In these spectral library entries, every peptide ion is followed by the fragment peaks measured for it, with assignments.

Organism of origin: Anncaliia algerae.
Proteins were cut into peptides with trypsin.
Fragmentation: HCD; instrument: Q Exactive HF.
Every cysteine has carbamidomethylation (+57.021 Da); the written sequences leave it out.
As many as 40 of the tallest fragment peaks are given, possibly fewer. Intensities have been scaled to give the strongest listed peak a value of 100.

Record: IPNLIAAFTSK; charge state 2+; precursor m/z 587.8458
118.677/17
120.081/100 <imm F>
129.102/53 <y1-18>
130.064/20
130.086/22 <y1-17>
136.075/92
147.112/51 <y1>
175.118/22
187.144/30
199.181/19
200.139/29
211.145/20 <b2>
212.102/74 <int PN>
212.125/16
216.132/71 <y2-18>
227.178/18
325.188/34 <b3>
388.461/20
468.652/20
482.265/22 <y4>
553.296/23 <y5>
624.333/35 <y6>
709.895/18
737.420/38 <y7>
964.547/24 <y9>
Posterior probability: 99%

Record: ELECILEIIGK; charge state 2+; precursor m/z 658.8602
102.055/14 <a1>
104.053/12
110.072/13
120.081/41
129.103/32 <y1-18>
147.113/24 <y1>
153.102/21
155.082/32
185.165/13
187.071/12
197.128/21
201.105/18
204.134/20 <y2>
215.139/28 <a2>
225.123/16 <b2-18>
229.100/16
233.165/16
240.171/14
242.150/17
243.136/14 <b2>
244.227/19
260.197/14
268.166/35
279.171/11
288.254/11
290.080/13
300.138/19
316.113/12
317.218/20 <y3>
332.279/79
376.305/100
420.333/21
433.243/49
464.358/84
508.384/45
672.428/19 <y6>
704.325/12
760.440/22
944.563/14
1075.600/15
Posterior probability: 99%

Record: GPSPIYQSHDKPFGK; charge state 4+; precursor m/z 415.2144
101.072/14 <imm Q>
110.072/28 <imm H>
120.081/100 <imm F>
127.087/61 <a2>
129.102/66 <y1-18>
130.086/18 <y1-17>
136.076/58 <imm Y>
143.118/26
147.113/44 <y1>
155.081/55 <b2>
157.098/23 <int PS-28>
159.076/16
173.128/43
175.120/17
183.150/66 <int PI-28>
185.093/18 <int PS>
187.072/16
187.144/22
199.181/16
201.124/20
204.135/25 <y2>
211.145/19 <int PI>
216.548/24
242.113/14 <b3>
259.011/16
267.149/29
276.935/16
304.163/14
339.073/21
344.976/47
417.246/22
448.256/26 <y4>
458.238/14 <y8^2>
517.260/14
535.274/21
603.795/36 <y10^2>
618.399/15
630.291/33
644.375/24
682.339/16
Posterior probability: 99%